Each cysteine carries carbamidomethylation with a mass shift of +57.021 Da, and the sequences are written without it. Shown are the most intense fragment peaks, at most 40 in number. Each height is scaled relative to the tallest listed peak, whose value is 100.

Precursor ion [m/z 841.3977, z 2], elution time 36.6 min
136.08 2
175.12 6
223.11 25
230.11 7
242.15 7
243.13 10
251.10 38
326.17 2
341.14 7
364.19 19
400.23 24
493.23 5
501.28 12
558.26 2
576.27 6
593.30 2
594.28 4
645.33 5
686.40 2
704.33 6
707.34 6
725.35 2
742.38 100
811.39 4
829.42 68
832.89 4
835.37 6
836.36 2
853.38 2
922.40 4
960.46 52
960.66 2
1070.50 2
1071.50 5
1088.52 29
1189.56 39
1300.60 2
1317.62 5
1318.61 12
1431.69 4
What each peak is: 175.12 y1 +R, 400.23 y3 +PQ, 501.28 y4 +T, 645.33 y6 +GS, 742.38 y7 +P, 829.42 y8 +S, 960.46 y9 +M, 1088.52 y10 +Q, 1189.56 y11 +T, 1318.61 y12 +Q[Deamidated], 1431.69 y13 +L, 251.10 b2 +SY, 364.19 b3 +L, 493.23 b4 +Q[Deamidated], 594.28 b5 +T, 853.38 b7 +QM, 725.35 y7-NH3, 1070.50 y10-H2O, 1071.50 y10-NH3, 1300.60 y12-H2O, 707.34 y13-H2O++, 576.27 b5-H2O, 704.33 b6-H2O, 835.37 b7-H2O, 922.40 b8-H2O, 223.11 a2, 230.11 int TQ, 243.13 int LQ[Deamidated], 136.08 imm(Y)
Candidates, best first:
* SYLQ[Deamidated]TQMSPGSTPQR (confidence 0.99)
PTMs: deamidation on Q4; Elemental formula: C70H112N20O26S; Intensity explained: 93%; Order not shown by the fragments: S1-Y2, G10-S11, P13-Q14

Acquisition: Sample: Homo sapiens. The proteins were cleaved with trypsin. Fragmentation type: HCD.